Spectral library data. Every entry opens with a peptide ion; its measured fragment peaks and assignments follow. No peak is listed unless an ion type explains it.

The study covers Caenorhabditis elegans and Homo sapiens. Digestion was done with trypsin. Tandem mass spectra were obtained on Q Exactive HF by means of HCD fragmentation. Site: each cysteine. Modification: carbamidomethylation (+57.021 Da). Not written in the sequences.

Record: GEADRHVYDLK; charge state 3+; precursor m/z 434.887
mz:101.11 RelativeIntensity:70 id:immonium K
mz:102.06 RelativeIntensity:299 id:immonium E
mz:110.07 RelativeIntensity:439 id:immonium H
mz:129.10 RelativeIntensity:929 id:y1-H2O+
mz:130.09 RelativeIntensity:587 id:y1-NH3+
mz:136.08 RelativeIntensity:390 id:immonium Y
mz:147.11 RelativeIntensity:1000 id:y1+
mz:159.08 RelativeIntensity:600 id:a2+
mz:169.06 RelativeIntensity:63 id:b2-H2O+
mz:187.07 RelativeIntensity:353 id:b2+
mz:201.12 RelativeIntensity:228 id:int. DL-CO
mz:229.12 RelativeIntensity:69 id:int. DL
mz:242.19 RelativeIntensity:75 id:y2-H2O+
mz:260.20 RelativeIntensity:623 id:y2+
mz:279.10 RelativeIntensity:83 id:int. YD
mz:333.65 RelativeIntensity:134 id:b6++
mz:375.22 RelativeIntensity:69 id:y3+
mz:383.19 RelativeIntensity:99 id:b7++
mz:480.23 RelativeIntensity:67 id:int. ADRH
mz:522.23 RelativeIntensity:159 id:b9++
mz:529.24 RelativeIntensity:86 id:b5+
mz:538.29 RelativeIntensity:64 id:y4+
mz:558.79 RelativeIntensity:113 id:y9++
mz:666.29 RelativeIntensity:209 id:b6+
mz:1043.45 RelativeIntensity:63 id:b9+
Certainty: very high

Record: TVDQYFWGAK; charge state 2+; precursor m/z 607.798
mz:84.05 RelativeIntensity:59 id:immonium Q-NH3
mz:84.08 RelativeIntensity:78 id:immonium K-NH3
mz:88.04 RelativeIntensity:49 id:immonium D
mz:101.07 RelativeIntensity:118 id:immonium Q
mz:120.08 RelativeIntensity:205 id:immonium F
mz:129.10 RelativeIntensity:192 id:y1-H2O+
mz:130.09 RelativeIntensity:78 id:y1-NH3+
mz:136.08 RelativeIntensity:142 id:immonium Y
mz:147.11 RelativeIntensity:155 id:y1+
mz:159.09 RelativeIntensity:57 id:immonium W
mz:173.13 RelativeIntensity:1000 id:a2+
mz:183.11 RelativeIntensity:32 id:b2-H2O+
mz:201.12 RelativeIntensity:224 id:b2+
mz:218.15 RelativeIntensity:52 id:y2+
mz:244.09 RelativeIntensity:144 id:int. DQ
mz:275.17 RelativeIntensity:132 id:y3+
mz:298.14 RelativeIntensity:27 id:b3-H2O+
mz:316.15 RelativeIntensity:31 id:b3+
mz:407.15 RelativeIntensity:105 id:int. DQY
mz:461.25 RelativeIntensity:146 id:y4+
mz:554.23 RelativeIntensity:43 id:int. DQYF
mz:771.39 RelativeIntensity:71 id:y6+
mz:899.44 RelativeIntensity:39 id:y7+
mz:1014.47 RelativeIntensity:130 id:y8+
Certainty: very high

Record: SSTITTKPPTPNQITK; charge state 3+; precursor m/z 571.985
mz:129.10 RelativeIntensity:1000 id:y1-H2O+
mz:130.09 RelativeIntensity:217 id:y1-NH3+
mz:147.08 RelativeIntensity:158 id:a2+
mz:147.11 RelativeIntensity:404 id:y1+
mz:157.06 RelativeIntensity:55 id:b2-H2O+
mz:171.08 RelativeIntensity:64 id:int. ST-H2O
mz:171.11 RelativeIntensity:54 id:int. PT-CO
mz:175.07 RelativeIntensity:101 id:b2+
mz:185.09 RelativeIntensity:50 id:int. TT-H2O
mz:187.14 RelativeIntensity:389 id:int. TI-CO
mz:189.09 RelativeIntensity:86 id:int. ST
mz:197.13 RelativeIntensity:103 id:int. TI-H2O
mz:199.11 RelativeIntensity:46 id:int. PT
mz:203.10 RelativeIntensity:63 id:int. TT
mz:212.10 RelativeIntensity:58 id:int. PN
mz:215.14 RelativeIntensity:174 id:int. TI
mz:230.15 RelativeIntensity:200 id:y2-H2O+
mz:248.16 RelativeIntensity:113 id:y2+
mz:258.11 RelativeIntensity:343 id:b3-H2O+
mz:276.12 RelativeIntensity:62 id:b3+
mz:327.20 RelativeIntensity:60 id:int. TKP
mz:331.20 RelativeIntensity:57 id:int. TTK
mz:340.16 RelativeIntensity:89 id:int. PNQ
mz:498.28 RelativeIntensity:439 id:y9++
mz:562.33 RelativeIntensity:71 id:y10++
mz:663.38 RelativeIntensity:62 id:y12++
mz:663.88 RelativeIntensity:65 id:y12++ 13C
mz:700.40 RelativeIntensity:237 id:y6+
mz:898.50 RelativeIntensity:153 id:y8+
mz:977.55 RelativeIntensity:51 id:y9-H2O+
mz:995.55 RelativeIntensity:679 id:y9+
Certainty: very high

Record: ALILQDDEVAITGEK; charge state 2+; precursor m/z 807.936
mz:129.10 RelativeIntensity:40 id:y1-H2O+
mz:130.09 RelativeIntensity:35 id:y1-NH3+
mz:147.11 RelativeIntensity:63 id:y1+
mz:157.13 RelativeIntensity:390 id:a2+
mz:185.13 RelativeIntensity:1000 id:b2+
mz:199.18 RelativeIntensity:211 id:int. LI-CO
mz:227.18 RelativeIntensity:145 id:int. LI
mz:231.06 RelativeIntensity:25 id:int. DD
mz:242.15 RelativeIntensity:110 id:int. LQ
mz:244.09 RelativeIntensity:31 id:int. QD
mz:245.08 RelativeIntensity:48 id:int. DE
mz:258.15 RelativeIntensity:23 id:y2-H2O+
mz:298.21 RelativeIntensity:668 id:b3+
mz:300.15 RelativeIntensity:22 id:int. EVA
mz:333.18 RelativeIntensity:130 id:y3+
mz:355.23 RelativeIntensity:36 id:int. ILQ
mz:357.18 RelativeIntensity:37 id:int. LQD
mz:359.12 RelativeIntensity:25 id:int. QDD
mz:360.10 RelativeIntensity:50 id:int. DDE
mz:411.29 RelativeIntensity:63 id:b4+
mz:415.18 RelativeIntensity:48 id:int. DEVA
mz:416.21 RelativeIntensity:23 id:y4-H2O+
mz:434.22 RelativeIntensity:511 id:y4+
mz:459.17 RelativeIntensity:61 id:int. DDEV
mz:488.16 RelativeIntensity:30 id:int. QDDE
mz:547.31 RelativeIntensity:193 id:y5+
mz:593.78 RelativeIntensity:140 id:y11-H2O++
mz:618.35 RelativeIntensity:312 id:y6+
mz:717.42 RelativeIntensity:123 id:y7+
mz:828.45 RelativeIntensity:24 id:y8-H2O+
mz:846.45 RelativeIntensity:80 id:y8+
mz:1076.51 RelativeIntensity:413 id:y10+
mz:1186.56 RelativeIntensity:91 id:y11-H2O+
mz:1187.54 RelativeIntensity:183 id:y11-NH3+
mz:1204.57 RelativeIntensity:286 id:y11+
mz:1317.66 RelativeIntensity:252 id:y12+
mz:1430.72 RelativeIntensity:35 id:y13+
Certainty: very high

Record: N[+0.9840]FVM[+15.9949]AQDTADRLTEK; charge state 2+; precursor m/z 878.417
mz:129.10 RelativeIntensity:619 id:y1-H2O+
mz:130.09 RelativeIntensity:510 id:y1-NH3+
mz:147.11 RelativeIntensity:859 id:y1+
mz:235.11 RelativeIntensity:761 id:a2+
mz:247.11 RelativeIntensity:181 id:int. VM[+15.9949]
mz:258.14 RelativeIntensity:278 id:y2-H2O+
mz:263.10 RelativeIntensity:1000 id:b2+
mz:362.17 RelativeIntensity:468 id:b3+
mz:509.21 RelativeIntensity:221 id:b4+
mz:624.33 RelativeIntensity:301 id:y11++
mz:646.39 RelativeIntensity:270 id:y5+
mz:715.37 RelativeIntensity:452 id:y13-CH4SO++
mz:747.36 RelativeIntensity:181 id:y13++
mz:846.41 RelativeIntensity:676 id:p-CH4SO++
mz:869.41 RelativeIntensity:193 id:p-H2O++
mz:933.49 RelativeIntensity:517 id:y8+
mz:1048.52 RelativeIntensity:476 id:y9+
mz:1176.58 RelativeIntensity:460 id:y10+
mz:1247.61 RelativeIntensity:694 id:y11+
mz:1330.65 RelativeIntensity:256 id:y12-CH4SO+
mz:1394.66 RelativeIntensity:195 id:y12+
Certainty: high

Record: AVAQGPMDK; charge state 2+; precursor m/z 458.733
mz:70.07 RelativeIntensity:139 id:immonium P
mz:72.08 RelativeIntensity:403 id:immonium V
mz:84.05 RelativeIntensity:43 id:immonium Q-NH3
mz:84.08 RelativeIntensity:95 id:immonium K-NH3
mz:101.07 RelativeIntensity:62 id:immonium Q
mz:127.09 RelativeIntensity:42 id:int. GP-CO
mz:129.10 RelativeIntensity:151 id:y1-H2O+
mz:130.09 RelativeIntensity:114 id:y1-NH3+
mz:143.12 RelativeIntensity:1000 id:a2+
mz:147.11 RelativeIntensity:134 id:y1+
mz:155.08 RelativeIntensity:68 id:int. GP
mz:171.11 RelativeIntensity:492 id:b2+
mz:200.10 RelativeIntensity:74 id:int. AQ
mz:242.15 RelativeIntensity:32 id:b3+
mz:257.12 RelativeIntensity:25 id:int. AQG
mz:262.14 RelativeIntensity:133 id:y2+
mz:344.13 RelativeIntensity:26 id:int. PMD
mz:401.15 RelativeIntensity:116 id:int. GPMD
mz:409.22 RelativeIntensity:27 id:b5-H2O+
mz:490.24 RelativeIntensity:113 id:y4+
mz:547.25 RelativeIntensity:323 id:y5+
mz:658.29 RelativeIntensity:105 id:y6-NH3+
mz:675.31 RelativeIntensity:46 id:y6+
mz:746.35 RelativeIntensity:259 id:y7+
Certainty: very high